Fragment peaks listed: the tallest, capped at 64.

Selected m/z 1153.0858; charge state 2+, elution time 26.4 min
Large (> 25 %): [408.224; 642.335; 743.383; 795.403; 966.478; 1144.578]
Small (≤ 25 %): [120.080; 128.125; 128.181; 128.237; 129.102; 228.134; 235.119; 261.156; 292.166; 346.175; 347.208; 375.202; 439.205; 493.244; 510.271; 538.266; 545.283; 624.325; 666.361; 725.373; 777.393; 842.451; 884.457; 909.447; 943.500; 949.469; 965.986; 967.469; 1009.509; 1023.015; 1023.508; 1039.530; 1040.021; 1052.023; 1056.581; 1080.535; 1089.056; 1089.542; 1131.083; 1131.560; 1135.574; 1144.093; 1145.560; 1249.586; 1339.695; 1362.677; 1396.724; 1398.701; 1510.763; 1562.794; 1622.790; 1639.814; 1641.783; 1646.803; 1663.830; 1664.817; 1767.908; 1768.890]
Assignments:
y3 +GGK 261.156
y4 +F 408.224
y5 +H 545.283
y6 +P 642.335
y7 +T 743.383
y8 +V 842.451
y9 +T 943.500
y10 +I 1056.581
y13 +PGE 1339.695
y14 +G 1396.724
y15 +N 1510.763
y16 +E 1639.814
y17 +K 1767.908
y17²⁺ 884.457
y18²⁺ +Y 965.986
y19²⁺ +F 1039.530
y20²⁺ +V 1089.056
b3 +AGV 228.134
b4 +F 375.202
b5 +Y 538.266
b6 +K 666.361
b7 +E 795.403
b8 +N 909.447
b12 1249.586
b13 +I 1362.677
b15 +TV 1562.794
b16 +T 1663.830
b18²⁺ +PH 949.469
b19²⁺ +F 1023.015
y1-H2O 129.102
y7-H2O 725.373
y16-NH3 1622.790
y20-NH3²⁺ 1080.535
b7-H2O 777.393
b16-NH3 1646.803
a4 347.208
a5 510.271
parent-NH3²⁺ 1144.578
internal-PH 235.119
internal-YK 292.166
Imm-F 120.080
b19²⁺ iso1 1023.508
Suggested sequence: AGVFYKENGPGEITVTPHFGGK [very high, 99%]
Modifications: none
Elemental formula: C106H157N27O31
Monoisotopic mass: 2304.1539 Da
Intensity explained: 78%
Cleavages seen: 16 of 21
Organism: Akkermansia muciniphila
Measured neutral mass: 2304.157 Da
Residues whose order the peaks leave open: A1-G2, P10-E12, G20-K22

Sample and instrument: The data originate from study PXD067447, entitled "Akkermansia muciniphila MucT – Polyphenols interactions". The sample comes from Akkermansia muciniphila ATCC BAA-835. Proteins were cut into peptides with trypsin. How were the spectra acquired? On Orbitrap Exploris 480, using HCD.